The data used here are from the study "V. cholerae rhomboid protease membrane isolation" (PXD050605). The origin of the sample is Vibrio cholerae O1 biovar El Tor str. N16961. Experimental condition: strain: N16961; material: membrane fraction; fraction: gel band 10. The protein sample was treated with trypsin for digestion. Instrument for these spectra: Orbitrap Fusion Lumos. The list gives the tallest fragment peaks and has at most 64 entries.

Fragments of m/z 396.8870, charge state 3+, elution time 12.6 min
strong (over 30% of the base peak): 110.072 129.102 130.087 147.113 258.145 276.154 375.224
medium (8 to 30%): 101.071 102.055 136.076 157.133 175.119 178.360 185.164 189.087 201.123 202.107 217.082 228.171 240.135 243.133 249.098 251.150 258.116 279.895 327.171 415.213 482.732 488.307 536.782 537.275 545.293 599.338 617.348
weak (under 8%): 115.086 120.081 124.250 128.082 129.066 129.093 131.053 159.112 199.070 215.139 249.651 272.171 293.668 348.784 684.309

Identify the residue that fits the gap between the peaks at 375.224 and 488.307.
The gap amounts to 113.083; the matching residue is leucine or isoleucine (L/I) at residue mass 113.084.

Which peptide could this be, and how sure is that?
VKSEQELVEK (secure)

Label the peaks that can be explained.
y1-H2O 129.102, y1 147.113, y2 276.154, y2-H2O 258.145, y3 375.224, y1-NH3 130.087, imm E 102.055, y4 488.307, y9 2+ 545.293, y9-NH3 2+ 536.782, SE-CO internal 189.087, SE internal 217.082, imm Q 101.071, b2 228.171, EL internal 243.133, y5 617.348, y5-H2O 599.338, EL-CO internal 215.139, SE-H2O internal 199.070

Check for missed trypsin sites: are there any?
1 (after K2).

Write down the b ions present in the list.
b2.